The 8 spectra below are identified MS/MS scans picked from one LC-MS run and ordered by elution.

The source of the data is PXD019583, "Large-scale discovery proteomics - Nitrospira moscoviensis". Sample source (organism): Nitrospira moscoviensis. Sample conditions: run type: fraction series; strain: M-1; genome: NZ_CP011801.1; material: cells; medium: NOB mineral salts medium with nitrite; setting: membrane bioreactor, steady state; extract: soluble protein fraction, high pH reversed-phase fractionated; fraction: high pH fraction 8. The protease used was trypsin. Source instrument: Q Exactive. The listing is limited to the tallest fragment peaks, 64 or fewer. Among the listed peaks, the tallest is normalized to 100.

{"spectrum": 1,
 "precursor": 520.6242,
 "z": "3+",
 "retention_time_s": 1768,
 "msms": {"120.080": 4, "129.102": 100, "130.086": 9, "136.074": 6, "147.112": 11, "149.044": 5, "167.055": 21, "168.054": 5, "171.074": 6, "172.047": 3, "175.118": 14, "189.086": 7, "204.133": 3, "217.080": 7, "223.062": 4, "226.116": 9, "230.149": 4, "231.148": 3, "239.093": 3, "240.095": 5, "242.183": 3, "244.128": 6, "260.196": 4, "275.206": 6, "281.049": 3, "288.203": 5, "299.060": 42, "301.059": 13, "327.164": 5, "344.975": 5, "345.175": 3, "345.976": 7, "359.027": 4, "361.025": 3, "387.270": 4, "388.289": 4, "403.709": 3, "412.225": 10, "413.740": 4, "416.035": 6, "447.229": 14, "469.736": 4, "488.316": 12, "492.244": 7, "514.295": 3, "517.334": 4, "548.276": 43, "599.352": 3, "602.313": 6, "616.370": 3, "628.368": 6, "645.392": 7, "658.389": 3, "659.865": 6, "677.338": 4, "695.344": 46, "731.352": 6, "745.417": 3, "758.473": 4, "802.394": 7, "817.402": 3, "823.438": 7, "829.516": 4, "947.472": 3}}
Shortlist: {"KTGVSEEALQEIKK": 0.90}
Elemental formula: C67H118N18O24 | Error: -3.8 ppm | Residues whose order the peaks leave open: K1-T2, G3-E6
Peaks accounted for: 129.10 y1-H2O, 130.09 y1-NH3, 147.11 y1, 230.15 b2, 275.21 y2, 388.29 y3, 517.33 y4, 602.31 b6, 628.37 y5-NH3, 645.39 y5, 731.35 b7, 758.47 y6, 802.39 b8, 829.52 y7
Apparently also in the isolation window: TKGNLTSDEQTVLR (3+), giving 175.12 y1, 288.20 y2, 387.27 y3, 488.32 y4, 514.30 b5, 616.37 y5, 745.42 y6, 817.40 b8, 947.47 y8

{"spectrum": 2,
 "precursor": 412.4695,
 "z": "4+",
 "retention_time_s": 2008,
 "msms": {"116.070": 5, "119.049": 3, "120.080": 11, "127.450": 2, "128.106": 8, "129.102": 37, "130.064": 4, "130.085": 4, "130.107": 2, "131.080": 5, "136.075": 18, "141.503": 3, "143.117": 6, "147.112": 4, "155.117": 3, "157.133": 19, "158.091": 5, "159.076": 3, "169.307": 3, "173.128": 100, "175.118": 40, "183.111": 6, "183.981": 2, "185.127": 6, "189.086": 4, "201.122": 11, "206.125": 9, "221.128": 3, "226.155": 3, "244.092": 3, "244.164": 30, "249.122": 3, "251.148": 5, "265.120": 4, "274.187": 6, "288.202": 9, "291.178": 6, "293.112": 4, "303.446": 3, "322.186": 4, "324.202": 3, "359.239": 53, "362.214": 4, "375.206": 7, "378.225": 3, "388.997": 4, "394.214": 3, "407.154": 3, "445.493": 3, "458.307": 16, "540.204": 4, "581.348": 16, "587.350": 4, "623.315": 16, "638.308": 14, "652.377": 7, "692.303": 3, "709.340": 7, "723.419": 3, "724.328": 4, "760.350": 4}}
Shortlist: {"TVAIHSEADAAGLHVR": 0.90}
Elemental formula: C70H115N23O23 | Error: -2.9 ppm | Residues whose order the peaks leave open: T1-V2, A3-D9, G12-L13
Peaks accounted for: 157.13 int. AI-CO, 158.09 y1-NH3, 173.13 a2, 175.12 y1, 183.11 b2-H2O, 185.13 int. AI, 201.12 b2, 206.13 y3++, 244.16 a3, 251.15 int. IH, 274.19 y2, 291.18 y5++, 322.19 int. AIH, 362.21 y7++, 394.21 y3-NH3, 581.35 y5, 652.38 y6, 723.42 y7

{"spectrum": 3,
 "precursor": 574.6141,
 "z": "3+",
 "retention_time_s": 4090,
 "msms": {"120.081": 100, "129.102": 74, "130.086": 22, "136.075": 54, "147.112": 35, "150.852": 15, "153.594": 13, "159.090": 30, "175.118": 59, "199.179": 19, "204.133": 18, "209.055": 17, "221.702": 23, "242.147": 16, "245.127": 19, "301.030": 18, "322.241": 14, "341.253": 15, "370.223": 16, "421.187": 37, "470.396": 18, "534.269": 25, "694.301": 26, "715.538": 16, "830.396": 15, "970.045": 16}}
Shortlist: {"VKIPVDGGDFC(+57.02)LMDR": 0.90}
Elemental formula: C74H120N20O23S2 | Error: -4.2 ppm | Residues whose order the peaks leave open: V1-I3, P4-F10, M13-D14
Peaks accounted for: 120.08 F immonium, 175.12 y1, 341.25 b3, 421.19 y3, 534.27 y4, 694.30 y5

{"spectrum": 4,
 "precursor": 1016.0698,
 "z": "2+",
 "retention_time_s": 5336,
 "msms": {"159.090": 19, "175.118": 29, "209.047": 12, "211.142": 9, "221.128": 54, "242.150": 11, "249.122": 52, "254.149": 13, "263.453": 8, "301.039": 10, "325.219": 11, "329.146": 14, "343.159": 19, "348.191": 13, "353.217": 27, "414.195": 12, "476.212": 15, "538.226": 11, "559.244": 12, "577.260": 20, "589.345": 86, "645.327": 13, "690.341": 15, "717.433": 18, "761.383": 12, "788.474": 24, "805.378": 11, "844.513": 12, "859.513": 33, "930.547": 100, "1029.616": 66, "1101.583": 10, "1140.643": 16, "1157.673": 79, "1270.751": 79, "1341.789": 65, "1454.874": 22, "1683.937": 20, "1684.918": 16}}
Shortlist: {"TFVNDLALQVAAAKPAFVR": 0.99}
Elemental formula: C94H151N25O25 | Error: -3.1 ppm | Residues whose order the peaks leave open: T1-F2, N4-D5, P15-V18
Peaks accounted for: 175.12 y1, 221.13 a2, 242.15 int. LQ, 249.12 b2, 329.15 int. VND, 343.16 int. NDL, 348.19 b3, 414.20 int. NDLA, 476.21 int. FVND, 559.24 b5-H2O, 577.26 b5, 589.35 y5, 690.34 b6, 717.43 y6, 761.38 b7, 788.47 y7, 859.51 y8, 930.55 y9, 1029.62 y10, 1101.58 b10, 1140.64 y11-NH3, 1157.67 y11, 1270.75 y12, 1341.79 y13, 1454.87 y14, 1683.94 y16

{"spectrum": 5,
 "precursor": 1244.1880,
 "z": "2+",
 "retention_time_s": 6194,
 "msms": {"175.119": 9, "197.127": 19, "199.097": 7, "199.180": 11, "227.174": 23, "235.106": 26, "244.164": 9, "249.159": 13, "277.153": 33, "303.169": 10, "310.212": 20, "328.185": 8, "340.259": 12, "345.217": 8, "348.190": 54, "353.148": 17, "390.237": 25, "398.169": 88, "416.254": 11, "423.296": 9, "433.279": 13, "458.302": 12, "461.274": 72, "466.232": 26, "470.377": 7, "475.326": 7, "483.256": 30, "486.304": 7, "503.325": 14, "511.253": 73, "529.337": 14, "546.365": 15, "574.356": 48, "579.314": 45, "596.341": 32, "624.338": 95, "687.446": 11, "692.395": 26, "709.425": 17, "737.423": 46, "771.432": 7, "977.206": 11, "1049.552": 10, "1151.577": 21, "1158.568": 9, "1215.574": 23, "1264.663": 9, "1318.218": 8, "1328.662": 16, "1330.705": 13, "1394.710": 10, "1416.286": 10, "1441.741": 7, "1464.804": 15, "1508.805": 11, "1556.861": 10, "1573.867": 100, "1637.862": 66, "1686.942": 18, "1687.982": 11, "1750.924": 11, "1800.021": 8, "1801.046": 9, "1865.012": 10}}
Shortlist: {"YAYLILLPVLIGGFSYNAM(+15.99)KPK": 0.99}
Elemental formula: C121H187N25O29S | Error: -1.3 ppm | Residues whose order the peaks leave open: Y1-A2, P8-V9, G13-K20, P21-K22
Peaks accounted for: 235.11 b2, 244.16 y2, 310.21 int. LPV, 340.26 int. LIL, 348.19 int. AYL, 390.24 int. YLI, 398.17 b3, 423.30 int. LLPV, 461.27 int. AYLI, 483.26 a4, 511.25 b4, 596.34 a5, 624.34 b5, 709.43 a6, 737.42 b6, 1151.58 y11-CH4SO, 1158.57 y10, 1215.57 y11, 1264.66 y12-CH4SO, 1328.66 y12, 1441.74 y13, 1573.87 y15-CH4SO, 1637.86 y15, 1686.94 y16-CH4SO

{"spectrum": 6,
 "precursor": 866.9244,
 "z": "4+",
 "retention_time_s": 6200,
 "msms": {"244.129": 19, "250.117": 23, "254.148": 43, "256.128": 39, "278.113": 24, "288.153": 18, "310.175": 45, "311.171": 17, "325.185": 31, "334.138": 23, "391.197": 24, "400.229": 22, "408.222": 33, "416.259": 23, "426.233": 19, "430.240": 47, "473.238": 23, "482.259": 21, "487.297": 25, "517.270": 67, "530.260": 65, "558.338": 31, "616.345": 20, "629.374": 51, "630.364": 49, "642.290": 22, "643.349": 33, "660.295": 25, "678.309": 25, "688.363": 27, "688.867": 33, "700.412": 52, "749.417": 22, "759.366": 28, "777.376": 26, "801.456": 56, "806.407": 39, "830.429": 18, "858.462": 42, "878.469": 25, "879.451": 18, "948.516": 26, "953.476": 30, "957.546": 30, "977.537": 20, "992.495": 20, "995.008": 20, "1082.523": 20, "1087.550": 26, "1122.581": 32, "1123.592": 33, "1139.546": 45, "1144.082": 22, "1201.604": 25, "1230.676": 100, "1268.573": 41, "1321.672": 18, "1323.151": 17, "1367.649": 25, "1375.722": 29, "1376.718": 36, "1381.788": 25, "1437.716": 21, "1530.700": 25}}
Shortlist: {"TTAFEGAVPNITVNYIDKYVEGEFYLGYYK": 0.90}
Elemental formula: C164H234N34O49 | Error: -5.2 ppm | Residues whose order the peaks leave open: T1-A7, P9-K18, Y29-K30
Peaks accounted for: 256.13 b3-H2O, 310.18 y2, 311.17 int. VPN, 325.19 int. PNI, 334.14 int. FEG, 391.20 int. NYI, 426.23 int. PNIT, 473.24 y3, 530.26 y4, 643.35 y5, 660.30 b7-H2O, 678.31 b7, 759.37 b8-H2O, 777.38 b8, 806.41 y6, 953.48 y7, 1082.52 y8, 1139.55 y9, 1268.57 y10, 1367.65 y11, 1530.70 y12

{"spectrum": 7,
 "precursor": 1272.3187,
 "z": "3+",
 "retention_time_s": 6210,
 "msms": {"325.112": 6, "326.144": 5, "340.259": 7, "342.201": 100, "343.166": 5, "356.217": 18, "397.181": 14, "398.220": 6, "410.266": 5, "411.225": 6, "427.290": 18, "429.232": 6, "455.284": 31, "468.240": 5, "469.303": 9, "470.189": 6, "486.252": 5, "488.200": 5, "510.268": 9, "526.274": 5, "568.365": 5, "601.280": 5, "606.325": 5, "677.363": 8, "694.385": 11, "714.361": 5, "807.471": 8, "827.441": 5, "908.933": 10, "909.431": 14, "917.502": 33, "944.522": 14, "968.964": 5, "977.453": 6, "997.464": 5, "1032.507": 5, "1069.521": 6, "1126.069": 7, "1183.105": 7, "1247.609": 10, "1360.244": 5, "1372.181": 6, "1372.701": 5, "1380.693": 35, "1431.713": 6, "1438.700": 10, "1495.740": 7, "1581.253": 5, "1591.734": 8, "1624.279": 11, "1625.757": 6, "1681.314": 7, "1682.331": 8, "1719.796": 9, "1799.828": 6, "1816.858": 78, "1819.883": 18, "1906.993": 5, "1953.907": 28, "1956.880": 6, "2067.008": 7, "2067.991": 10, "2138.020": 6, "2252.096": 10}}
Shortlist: {"VELLLSGDLDPNNAILAIHPGAGGTESQDWAQMLLR": 0.90}
Elemental formula: C167H268N46O54S | Error: -0.4 ppm | Residues whose order the peaks leave open: V1-L3, S6-D8, L9-N13, A14-I15, G21-A22, G23-E26, S27-Q28, W30-R36
Peaks accounted for: 326.14 int. PNN, 340.26 int. LLL, 342.20 b3, 356.22 int. ELL, 397.18 int. PNNA, 427.29 a4, 455.28 b4, 568.37 b5, 827.44 b8, 908.93 y17++, 909.43 y17++ isotope, 917.50 y7, 968.96 y18-NH3++, 977.45 y18++, 1032.51 y8, 1069.52 y20++, 1126.07 y21++, 1247.61 y10, 1372.18 y26-NH3++, 1380.69 b13, 1591.73 y14, 1624.28 y31++, 1719.80 y16, 1799.83 y17-NH3, 1816.86 y17, 1953.91 y18, 2067.01 y19, 2138.02 y20

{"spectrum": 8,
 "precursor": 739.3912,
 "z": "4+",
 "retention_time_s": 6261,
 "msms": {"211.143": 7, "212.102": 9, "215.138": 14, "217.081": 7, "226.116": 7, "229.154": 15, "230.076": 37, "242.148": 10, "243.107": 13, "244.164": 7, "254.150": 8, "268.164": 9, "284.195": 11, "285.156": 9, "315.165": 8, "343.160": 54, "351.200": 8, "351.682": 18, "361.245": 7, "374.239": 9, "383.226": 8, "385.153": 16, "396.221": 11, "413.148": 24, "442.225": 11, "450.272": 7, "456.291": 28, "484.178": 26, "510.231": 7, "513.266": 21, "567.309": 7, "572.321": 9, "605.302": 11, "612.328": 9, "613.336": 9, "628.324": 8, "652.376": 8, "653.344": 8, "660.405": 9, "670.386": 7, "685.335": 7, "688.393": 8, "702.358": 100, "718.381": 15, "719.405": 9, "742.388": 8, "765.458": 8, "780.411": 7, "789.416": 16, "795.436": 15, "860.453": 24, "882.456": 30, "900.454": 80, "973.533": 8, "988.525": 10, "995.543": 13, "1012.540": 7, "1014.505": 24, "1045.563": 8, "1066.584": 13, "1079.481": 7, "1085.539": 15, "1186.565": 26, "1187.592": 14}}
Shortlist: {"NDLVAVFLTGVQGVNQITANPTPGEMLR": 0.90}
Elemental formula: C129H212N36O41S | Error: +0.9 ppm | Residues whose order the peaks leave open: N1-D2, F7-T9, G10-I17, P21-T22, G24-R28
Peaks accounted for: 212.10 int. NP, 215.14 int. LT, 230.08 b2, 242.15 int. QI, 243.11 int. NQ, 284.20 int. LVA, 285.16 int. GVQ, 315.17 a3, 343.16 b3, 351.68 y6++, 442.23 b4, 513.27 b5, 605.30 y5, 612.33 b6, 685.34 y6-NH3, 702.36 y6, 882.46 y8-H2O, 900.45 y8, 973.53 b9, 1012.54 b10-H2O, 1014.51 y9, 1085.54 y10, 1186.57 y11